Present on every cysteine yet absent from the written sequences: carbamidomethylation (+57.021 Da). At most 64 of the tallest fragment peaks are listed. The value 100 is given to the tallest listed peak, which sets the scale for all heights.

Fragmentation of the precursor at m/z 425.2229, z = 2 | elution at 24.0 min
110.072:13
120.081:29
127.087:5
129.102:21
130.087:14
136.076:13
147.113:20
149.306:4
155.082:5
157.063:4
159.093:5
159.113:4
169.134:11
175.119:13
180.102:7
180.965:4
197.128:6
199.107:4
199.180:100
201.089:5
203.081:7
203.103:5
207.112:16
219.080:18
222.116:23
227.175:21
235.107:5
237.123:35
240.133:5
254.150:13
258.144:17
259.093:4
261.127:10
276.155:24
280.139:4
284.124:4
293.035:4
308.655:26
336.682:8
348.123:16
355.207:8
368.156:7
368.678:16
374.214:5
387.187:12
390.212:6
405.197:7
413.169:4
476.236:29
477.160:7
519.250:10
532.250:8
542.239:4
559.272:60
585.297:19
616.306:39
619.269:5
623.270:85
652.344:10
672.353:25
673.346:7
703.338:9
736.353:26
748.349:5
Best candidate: LIM(ox)AEEK [0.98]
Modifications: oxidation on M3; Calculated mass: 848.4314 Da; Precursor mass error: -0.1 ppm; Matched intensity: 53%; Backbone bonds with an ion: 6 of 6; Neutral mass: 848.431 Da; Stretches of unproven order: none
Labelled peaks:
147.113 y1+
276.155 y2+
405.197 y3+
476.236 y4+
623.270 y5+
736.353 y6+
368.678 y6++
227.175 b2+
374.214 b3+
703.338 b6+
129.102 y1-H2O+
130.087 y1-NH3+
258.144 y2-H2O+
387.187 y3-H2O+
559.272 y5-CH4SO+
672.353 y6-CH4SO+
336.682 y6-CH4SO++
199.180 a2+
348.123 internal-M(ox)AE

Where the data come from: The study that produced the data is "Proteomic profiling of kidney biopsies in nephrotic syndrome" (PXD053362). Sample organism: Homo sapiens. Sample details: material: laser-microdissected kidney biopsy tissue (FFPE); clinical group: idiopathic nephrotic syndrome. The enzyme used for digestion was trypsin. Measured on Orbitrap Exploris 480 (HCD).